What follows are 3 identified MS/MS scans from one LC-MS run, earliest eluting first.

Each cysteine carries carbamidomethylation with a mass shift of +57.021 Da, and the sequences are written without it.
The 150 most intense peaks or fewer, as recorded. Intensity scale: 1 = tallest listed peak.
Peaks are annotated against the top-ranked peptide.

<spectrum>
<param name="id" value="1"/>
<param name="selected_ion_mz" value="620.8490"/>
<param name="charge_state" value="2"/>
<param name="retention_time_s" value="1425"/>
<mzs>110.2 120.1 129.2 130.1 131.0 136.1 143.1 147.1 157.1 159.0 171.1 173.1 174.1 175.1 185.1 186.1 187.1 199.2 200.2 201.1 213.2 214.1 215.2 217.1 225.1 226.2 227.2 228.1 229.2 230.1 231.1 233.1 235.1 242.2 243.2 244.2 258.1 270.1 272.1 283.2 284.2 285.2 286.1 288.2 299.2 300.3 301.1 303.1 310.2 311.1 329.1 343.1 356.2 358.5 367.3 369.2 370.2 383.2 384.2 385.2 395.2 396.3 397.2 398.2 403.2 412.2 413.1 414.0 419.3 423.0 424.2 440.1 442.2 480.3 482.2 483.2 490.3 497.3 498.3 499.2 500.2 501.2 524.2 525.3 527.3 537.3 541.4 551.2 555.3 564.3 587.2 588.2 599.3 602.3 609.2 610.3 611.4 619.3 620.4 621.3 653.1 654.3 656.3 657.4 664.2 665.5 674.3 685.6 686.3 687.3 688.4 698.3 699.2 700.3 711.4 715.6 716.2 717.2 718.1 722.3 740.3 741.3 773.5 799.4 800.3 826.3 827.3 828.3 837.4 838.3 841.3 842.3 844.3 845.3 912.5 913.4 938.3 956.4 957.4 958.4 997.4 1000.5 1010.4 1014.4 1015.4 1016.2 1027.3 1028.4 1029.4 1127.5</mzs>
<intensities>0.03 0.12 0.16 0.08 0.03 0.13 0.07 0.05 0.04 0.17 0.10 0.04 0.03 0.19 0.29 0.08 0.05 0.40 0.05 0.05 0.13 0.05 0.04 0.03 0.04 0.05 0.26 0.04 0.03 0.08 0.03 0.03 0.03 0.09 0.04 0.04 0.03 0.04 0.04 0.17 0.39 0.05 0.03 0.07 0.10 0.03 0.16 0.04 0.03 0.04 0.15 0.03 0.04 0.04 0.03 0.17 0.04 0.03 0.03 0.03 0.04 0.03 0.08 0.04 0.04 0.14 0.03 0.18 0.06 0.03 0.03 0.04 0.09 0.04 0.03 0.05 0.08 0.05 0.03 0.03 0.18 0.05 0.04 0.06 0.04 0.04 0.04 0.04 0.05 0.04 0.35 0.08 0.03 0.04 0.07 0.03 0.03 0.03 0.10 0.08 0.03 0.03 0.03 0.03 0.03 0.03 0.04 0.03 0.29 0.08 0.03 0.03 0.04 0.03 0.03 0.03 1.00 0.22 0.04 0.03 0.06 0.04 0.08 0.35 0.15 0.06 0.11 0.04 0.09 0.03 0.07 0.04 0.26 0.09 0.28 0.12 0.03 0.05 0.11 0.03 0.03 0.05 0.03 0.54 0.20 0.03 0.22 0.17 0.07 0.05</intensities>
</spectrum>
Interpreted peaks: 175.1 -> y1; 199.2 -> a2; 227.2 -> b2; 284.2 -> b3; 369.2 -> a4; 397.2 -> b4; 403.2 -> y3; 490.3 -> y4; 525.3 -> b5; 698.3 -> y6-H2O; 716.2 -> y6; 717.2 -> y6 isotope; 827.3 -> y7-NH3; 828.3 -> y7-NH3 isotope; 844.3 -> y7; 845.3 -> y7 isotope; 957.4 -> y8; 958.4 -> y8 isotope; 1014.4 -> y9; 1015.4 -> y9 isotope; 1127.5 -> y10
Best candidate: ILGLQPESLDR 99%
PTMs: none
Intensity explained: 33%
Measured neutral mass: 1239.683 Da
Order not shown by the fragments: P6-E7, L9-D10

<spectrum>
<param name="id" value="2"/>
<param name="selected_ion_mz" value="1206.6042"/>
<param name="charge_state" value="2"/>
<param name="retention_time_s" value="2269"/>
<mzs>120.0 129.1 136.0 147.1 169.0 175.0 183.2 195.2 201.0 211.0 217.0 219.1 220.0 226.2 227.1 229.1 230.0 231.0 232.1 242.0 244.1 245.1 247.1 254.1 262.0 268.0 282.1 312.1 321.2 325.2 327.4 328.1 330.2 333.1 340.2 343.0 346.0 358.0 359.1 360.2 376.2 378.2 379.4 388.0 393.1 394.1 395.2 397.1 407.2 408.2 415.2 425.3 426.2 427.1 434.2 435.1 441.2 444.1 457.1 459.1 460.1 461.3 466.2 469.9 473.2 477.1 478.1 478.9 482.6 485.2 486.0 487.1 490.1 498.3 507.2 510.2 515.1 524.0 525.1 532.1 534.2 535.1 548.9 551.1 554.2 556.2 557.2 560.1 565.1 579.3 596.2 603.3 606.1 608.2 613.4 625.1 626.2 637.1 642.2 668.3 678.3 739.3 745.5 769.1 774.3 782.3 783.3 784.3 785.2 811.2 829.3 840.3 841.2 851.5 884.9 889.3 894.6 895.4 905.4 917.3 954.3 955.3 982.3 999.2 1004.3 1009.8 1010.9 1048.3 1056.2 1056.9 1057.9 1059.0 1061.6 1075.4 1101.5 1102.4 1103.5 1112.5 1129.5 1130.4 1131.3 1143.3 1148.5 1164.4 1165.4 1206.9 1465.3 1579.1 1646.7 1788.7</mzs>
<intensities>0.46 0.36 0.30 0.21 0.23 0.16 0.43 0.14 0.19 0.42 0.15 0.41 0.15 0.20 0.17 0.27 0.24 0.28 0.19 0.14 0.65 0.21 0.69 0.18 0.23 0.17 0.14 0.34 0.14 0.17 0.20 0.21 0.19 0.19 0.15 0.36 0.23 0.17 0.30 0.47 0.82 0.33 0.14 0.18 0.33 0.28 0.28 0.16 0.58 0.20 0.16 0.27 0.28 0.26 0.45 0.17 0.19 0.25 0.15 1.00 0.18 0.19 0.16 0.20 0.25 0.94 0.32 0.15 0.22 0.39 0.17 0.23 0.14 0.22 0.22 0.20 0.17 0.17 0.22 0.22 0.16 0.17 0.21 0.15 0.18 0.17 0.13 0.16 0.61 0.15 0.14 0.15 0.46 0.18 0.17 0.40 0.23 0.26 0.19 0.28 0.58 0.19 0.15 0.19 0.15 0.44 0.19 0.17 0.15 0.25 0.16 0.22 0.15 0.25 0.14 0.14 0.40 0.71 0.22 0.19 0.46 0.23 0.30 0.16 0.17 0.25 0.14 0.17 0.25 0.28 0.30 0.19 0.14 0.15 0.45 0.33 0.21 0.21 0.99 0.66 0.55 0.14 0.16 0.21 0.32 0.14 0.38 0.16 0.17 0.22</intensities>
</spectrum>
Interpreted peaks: 175.0 -> y1; 219.1 -> a2; 229.1 -> b2-H2O; 232.1 -> y2; 247.1 -> b2; 333.1 -> y3; 358.0 -> b3-H2O; 376.2 -> b3; 434.2 -> y4; 435.1 -> y4 isotope; 459.1 -> b4-H2O; 460.1 -> b4-H2O isotope; 477.1 -> b4; 478.1 -> b4 isotope; 565.1 -> y5; 596.2 -> a5; 678.3 -> y6; 774.3 -> y7-NH3; 895.4 -> y16^2+; 905.4 -> y8; 1788.7 -> y16
Best candidate: FVETFPILADDCVNILMTTGR 99%
PTMs: only the fixed ones
Intensity explained: 21%
From protein: Integrator complex subunit 2 (IntS2, Q9VX31)
Protein positions: 1031-1051
Measured neutral mass: 2411.194 Da
Order not shown by the fragments: F1-V2, P6-V13, N14-I15

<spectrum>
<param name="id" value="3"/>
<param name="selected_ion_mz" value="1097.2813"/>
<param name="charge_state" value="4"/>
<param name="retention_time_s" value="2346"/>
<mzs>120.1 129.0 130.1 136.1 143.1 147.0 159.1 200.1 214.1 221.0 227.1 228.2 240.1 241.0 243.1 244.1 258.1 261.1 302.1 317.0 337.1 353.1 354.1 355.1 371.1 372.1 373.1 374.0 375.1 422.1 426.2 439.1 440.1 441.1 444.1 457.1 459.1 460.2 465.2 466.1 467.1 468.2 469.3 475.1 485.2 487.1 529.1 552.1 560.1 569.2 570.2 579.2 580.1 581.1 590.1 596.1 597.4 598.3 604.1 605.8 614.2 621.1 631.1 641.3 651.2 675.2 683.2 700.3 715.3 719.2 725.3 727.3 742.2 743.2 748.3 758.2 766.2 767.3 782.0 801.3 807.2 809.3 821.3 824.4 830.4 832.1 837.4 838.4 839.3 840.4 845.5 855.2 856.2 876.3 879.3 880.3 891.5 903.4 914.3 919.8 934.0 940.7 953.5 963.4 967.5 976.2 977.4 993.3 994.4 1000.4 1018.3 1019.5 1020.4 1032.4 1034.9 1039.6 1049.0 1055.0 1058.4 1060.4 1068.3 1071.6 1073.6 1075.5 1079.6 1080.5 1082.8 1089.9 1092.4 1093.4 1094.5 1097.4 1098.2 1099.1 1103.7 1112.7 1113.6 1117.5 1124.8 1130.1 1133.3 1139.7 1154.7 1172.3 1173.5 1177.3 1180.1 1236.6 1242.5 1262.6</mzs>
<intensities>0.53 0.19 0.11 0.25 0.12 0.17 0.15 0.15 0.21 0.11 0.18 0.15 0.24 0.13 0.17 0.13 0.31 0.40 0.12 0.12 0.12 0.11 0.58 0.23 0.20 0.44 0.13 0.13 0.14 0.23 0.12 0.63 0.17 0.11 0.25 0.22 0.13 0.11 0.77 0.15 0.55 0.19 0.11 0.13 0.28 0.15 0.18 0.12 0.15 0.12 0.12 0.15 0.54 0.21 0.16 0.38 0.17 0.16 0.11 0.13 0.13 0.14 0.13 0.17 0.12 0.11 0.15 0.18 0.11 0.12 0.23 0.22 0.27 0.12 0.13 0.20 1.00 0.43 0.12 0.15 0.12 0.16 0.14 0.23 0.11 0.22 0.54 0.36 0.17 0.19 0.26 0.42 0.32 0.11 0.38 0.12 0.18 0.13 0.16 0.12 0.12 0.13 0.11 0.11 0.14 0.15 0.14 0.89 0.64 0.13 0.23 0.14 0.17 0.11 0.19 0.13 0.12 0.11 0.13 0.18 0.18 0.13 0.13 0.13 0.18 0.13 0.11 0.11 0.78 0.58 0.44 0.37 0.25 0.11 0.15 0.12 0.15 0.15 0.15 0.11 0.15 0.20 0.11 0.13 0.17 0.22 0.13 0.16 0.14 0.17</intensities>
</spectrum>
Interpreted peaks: 120.1 -> F immonium; 136.1 -> Y immonium; 147.0 -> y1; 159.1 -> W immonium; 258.1 -> b2; 261.1 -> y2; 354.1 -> b3-H2O; 372.1 -> b3; 373.1 -> b3 isotope; 465.2 -> y4; 466.1 -> y4 isotope; 467.1 -> b4-H2O; 468.2 -> b4-H2O isotope; 485.2 -> b4; 580.1 -> y5; 581.1 -> y5 isotope; 596.1 -> b5-H2O; 614.2 -> b5; 742.2 -> b6; 743.2 -> b6 isotope; 766.2 -> y6; 767.3 -> y6 isotope; 837.4 -> b7-H2O; 838.4 -> b7-H2O isotope; 855.2 -> b7; 879.3 -> y7; 880.3 -> y7 isotope; 993.3 -> y8; 994.4 -> y8 isotope; 1000.4 -> b8-H2O or y19^2+; 1018.3 -> b8; 1092.4 -> y9; 1093.4 -> y9 isotope; 1262.6 -> y11
Best candidate: EQNIEQIYPVNALSFHNVYQTFATGGSDGIVNIWDGFNK 99%
PTMs: none
Intensity explained: 42%
From protein: Mitotic checkpoint control protein (Bub3, O76523)
Protein positions: 229-267
Measured neutral mass: 4385.096 Da
Order not shown by the fragments: E1-Q2, P9-D28, G29-I30, G36-F37

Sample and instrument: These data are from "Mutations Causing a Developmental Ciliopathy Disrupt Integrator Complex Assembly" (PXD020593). The study covers Drosophila melanogaster and Homo sapiens. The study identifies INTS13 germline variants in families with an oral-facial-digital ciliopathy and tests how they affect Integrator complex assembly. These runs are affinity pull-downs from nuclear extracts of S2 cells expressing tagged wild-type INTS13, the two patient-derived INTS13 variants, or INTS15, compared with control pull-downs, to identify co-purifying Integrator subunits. Sample details: strain: S2. Peptides were generated by digestion with trypsin. Instrument of acquisition: Orbitrap Fusion. Fragment masses are of low resolution, good to about 0.5 m/z.